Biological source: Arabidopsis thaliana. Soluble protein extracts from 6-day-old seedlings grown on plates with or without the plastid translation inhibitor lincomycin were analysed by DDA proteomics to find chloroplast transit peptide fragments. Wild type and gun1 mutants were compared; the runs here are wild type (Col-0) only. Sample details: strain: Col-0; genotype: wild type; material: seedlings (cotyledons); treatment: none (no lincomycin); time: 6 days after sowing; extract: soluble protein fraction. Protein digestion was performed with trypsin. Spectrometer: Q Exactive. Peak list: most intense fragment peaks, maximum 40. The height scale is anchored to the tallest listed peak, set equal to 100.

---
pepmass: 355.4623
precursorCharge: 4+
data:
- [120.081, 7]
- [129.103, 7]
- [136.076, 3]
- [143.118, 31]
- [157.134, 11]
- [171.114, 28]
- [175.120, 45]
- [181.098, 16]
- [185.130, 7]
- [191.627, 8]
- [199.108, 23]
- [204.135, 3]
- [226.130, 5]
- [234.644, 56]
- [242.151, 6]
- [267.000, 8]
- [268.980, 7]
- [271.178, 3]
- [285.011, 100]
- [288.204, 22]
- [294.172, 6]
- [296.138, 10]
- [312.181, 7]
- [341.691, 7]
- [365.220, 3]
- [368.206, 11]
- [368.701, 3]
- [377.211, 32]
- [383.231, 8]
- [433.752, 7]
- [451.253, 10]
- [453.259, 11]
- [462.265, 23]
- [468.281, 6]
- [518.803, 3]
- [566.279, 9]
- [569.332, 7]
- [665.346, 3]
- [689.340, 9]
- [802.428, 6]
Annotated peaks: 143.118 IG-28 internal; 157.134 a2; 171.114 IG internal; 175.120 y1; 181.098 PT-18 internal; 185.130 b2; 199.108 PT internal; 226.130 y3-17^2; 234.644 y3^2; 242.151 GIA internal; 341.691 y5^2; 365.220 b4-18; 368.206 y6-18^2; 368.701 y6-17^2; 377.211 y6^2; 383.231 b4; 433.752 y7^2; 451.253 y3-17; 453.259 y8-18^2; 462.265 y8^2; 468.281 y3; 518.803 y9^2; 566.279 y4-17; 569.332 y10^2; 665.346 y5-17
Candidate: LAPTIGIAVDHRR - confident, 99%
Theoretical neutral mass: 1417.8154 Da; Precursor error: +3.3 ppm; Bond coverage: 9 of 12; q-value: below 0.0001